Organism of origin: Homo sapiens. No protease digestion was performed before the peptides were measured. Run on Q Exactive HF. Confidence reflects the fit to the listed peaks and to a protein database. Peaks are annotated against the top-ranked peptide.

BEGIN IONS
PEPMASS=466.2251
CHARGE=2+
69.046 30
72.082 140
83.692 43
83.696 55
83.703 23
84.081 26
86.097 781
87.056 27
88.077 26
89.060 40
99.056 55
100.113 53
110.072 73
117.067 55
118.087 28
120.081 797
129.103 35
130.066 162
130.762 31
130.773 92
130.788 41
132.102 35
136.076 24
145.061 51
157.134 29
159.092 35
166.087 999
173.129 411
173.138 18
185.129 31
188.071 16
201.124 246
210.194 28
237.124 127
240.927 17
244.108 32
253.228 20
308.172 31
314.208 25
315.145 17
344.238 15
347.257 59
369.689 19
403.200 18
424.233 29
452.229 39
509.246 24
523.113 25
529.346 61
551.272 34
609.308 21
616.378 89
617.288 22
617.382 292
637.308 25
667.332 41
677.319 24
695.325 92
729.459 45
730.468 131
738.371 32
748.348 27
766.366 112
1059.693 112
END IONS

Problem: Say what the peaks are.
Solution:
y_1+ 166.087
imm(F) 120.081
imm(L/I) 86.097
y_2+ 237.124
b_8+ 766.366
b_7+ 695.325
imm(H) 110.072
a_2+ 117.067
b_2+ 145.061
a_7+ 667.332
b_5+ 452.229
imm(W) 159.092
a_8+ 738.371
int. GW 244.108
int. GLH 308.172
a_5+ 424.233
b_8-H2O+ 748.348
b_6+ 509.246
b_7-H2O+ 677.319
y_5+ 617.288
int. GWA 315.145

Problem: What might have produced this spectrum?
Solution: GSGLHGWAF
Reliability: confident